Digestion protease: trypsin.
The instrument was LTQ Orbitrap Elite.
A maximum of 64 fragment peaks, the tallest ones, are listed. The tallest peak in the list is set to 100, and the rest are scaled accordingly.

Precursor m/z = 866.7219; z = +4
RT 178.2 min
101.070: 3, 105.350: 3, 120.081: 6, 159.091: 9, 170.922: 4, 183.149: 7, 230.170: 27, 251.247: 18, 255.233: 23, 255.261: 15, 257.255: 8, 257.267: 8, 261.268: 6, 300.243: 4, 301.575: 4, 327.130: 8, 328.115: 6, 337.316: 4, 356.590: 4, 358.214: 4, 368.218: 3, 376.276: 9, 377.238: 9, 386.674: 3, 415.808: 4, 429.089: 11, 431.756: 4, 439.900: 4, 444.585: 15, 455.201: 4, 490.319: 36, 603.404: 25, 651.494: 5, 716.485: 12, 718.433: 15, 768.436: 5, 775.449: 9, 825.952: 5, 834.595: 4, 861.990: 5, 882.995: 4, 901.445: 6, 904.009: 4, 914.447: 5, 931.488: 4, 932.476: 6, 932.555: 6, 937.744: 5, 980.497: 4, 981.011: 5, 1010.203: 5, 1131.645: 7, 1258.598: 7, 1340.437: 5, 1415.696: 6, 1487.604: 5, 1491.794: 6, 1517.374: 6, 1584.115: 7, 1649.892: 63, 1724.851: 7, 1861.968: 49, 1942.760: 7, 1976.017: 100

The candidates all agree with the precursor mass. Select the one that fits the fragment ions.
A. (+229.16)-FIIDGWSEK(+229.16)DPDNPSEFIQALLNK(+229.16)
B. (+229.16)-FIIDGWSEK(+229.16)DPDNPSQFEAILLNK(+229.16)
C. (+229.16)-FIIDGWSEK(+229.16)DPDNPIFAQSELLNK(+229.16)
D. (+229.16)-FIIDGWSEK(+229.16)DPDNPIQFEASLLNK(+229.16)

C ((+229.16)-FIIDGWSEK(+229.16)DPDNPIFAQSELLNK(+229.16)).

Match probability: 99%
Fragment annotation:
ion	m/z
immonium Q	101.070
immonium F	120.081
immonium W	159.091
cleaved tag	230.170
int PDN	327.130
int DPD	328.115
int PIF	358.214
y1	376.276
b1	377.238
b2	490.319
b3	603.404
y4	716.485
b4	718.433
b5	775.449
b12++	931.488
y6	932.555
y8	1131.645
b10	1649.892
b12	1861.968
b13	1976.017